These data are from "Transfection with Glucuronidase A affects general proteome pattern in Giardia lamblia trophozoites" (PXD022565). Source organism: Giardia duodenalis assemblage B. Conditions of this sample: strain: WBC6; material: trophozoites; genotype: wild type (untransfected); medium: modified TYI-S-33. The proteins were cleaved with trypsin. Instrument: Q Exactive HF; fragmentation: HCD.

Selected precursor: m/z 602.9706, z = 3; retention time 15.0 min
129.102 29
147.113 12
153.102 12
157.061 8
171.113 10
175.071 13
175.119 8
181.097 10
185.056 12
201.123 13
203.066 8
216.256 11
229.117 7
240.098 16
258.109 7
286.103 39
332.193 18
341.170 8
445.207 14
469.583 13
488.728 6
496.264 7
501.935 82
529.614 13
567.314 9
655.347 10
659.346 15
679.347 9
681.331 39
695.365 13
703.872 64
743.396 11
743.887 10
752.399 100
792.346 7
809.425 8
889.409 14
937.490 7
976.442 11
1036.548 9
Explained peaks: [(147.113, "y1 +K"), (332.193, "y3 +GQ"), (681.331, "y6 +PHD"), (341.170, "y6^2"), (809.425, "y7 +K"), (937.490, "y8 +Q"), (1036.548, "y9 +V"), (655.347, "y12^2 +SSV"), (703.872, "y13^2 +P"), (752.399, "y14^2 +P"), (501.935, "y14^3"), (203.066, "b2 +DS"), (129.102, "y1-18"), (695.365, "y13-17^2"), (743.396, "y14-18^2"), (743.887, "y14-17^2"), (185.056, "b2-18"), (286.103, "b3-18"), (175.071, "a2"), (567.314, "int(PPSSVV)")]
Putative peptide: DSTPPSSVVQKPHDGQK
Estimated probability: 99%
Calculated monoisotopic mass: 1805.8908 Da; Measured neutral mass: 1805.890 Da; Order taken from the database: D1-S2, S6-V8, P12-D14, G15-Q16